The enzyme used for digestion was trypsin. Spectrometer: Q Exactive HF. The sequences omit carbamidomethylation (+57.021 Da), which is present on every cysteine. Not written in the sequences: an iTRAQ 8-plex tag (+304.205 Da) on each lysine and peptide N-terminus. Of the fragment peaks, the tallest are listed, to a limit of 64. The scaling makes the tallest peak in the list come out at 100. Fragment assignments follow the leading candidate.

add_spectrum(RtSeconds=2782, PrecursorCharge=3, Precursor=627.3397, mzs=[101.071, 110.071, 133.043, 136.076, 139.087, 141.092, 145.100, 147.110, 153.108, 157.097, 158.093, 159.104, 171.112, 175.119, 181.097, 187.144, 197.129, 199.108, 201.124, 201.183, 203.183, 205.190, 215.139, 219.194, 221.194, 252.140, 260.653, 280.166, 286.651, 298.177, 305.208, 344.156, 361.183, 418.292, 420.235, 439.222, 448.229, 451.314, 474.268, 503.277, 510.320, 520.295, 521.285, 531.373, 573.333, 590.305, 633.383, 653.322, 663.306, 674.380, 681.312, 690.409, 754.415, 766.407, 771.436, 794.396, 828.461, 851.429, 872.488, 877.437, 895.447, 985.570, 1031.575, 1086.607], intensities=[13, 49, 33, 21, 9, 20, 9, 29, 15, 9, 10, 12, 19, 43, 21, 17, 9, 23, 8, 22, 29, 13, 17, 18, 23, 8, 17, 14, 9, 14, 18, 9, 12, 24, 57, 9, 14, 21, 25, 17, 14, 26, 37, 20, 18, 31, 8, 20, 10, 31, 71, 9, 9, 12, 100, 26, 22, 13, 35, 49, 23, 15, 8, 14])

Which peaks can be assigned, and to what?
175.119: y1 +R | 361.183: y3 +GE | 181.097: y3^2 | 474.268: y4 +L | 573.333: y5 +V | 674.380: y6 +T | 771.436: y7 +P | 872.488: y8 +T | 985.570: y9 +I | 1086.607: y10 +T | 420.235: b1 +D | 521.285: b2 +T | 681.312: b3 +C | 794.396: b4 +L | 895.447: b5 +T | 158.093: y1-17 | 344.156: y3-17 | 754.415: y7-17 | 503.277: b2-18 | 663.306: b3-18 | 877.437: b5-18 | 653.322: a3 | 766.407: a4 | 171.112: LG internal | 187.144: LT-28 internal | 197.129: LT-18 internal | 199.108: TP internal | 201.124: TV internal | 215.139: LT internal | 280.166: PTV-18 internal | 298.177: PTV internal | 133.043: imm. C(cam)

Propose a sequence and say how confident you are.
DTCLTITPTVLGER [99%]

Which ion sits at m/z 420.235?
The peak at m/z 420.235 comes from b1, that is, the first residue (D), charge 1+.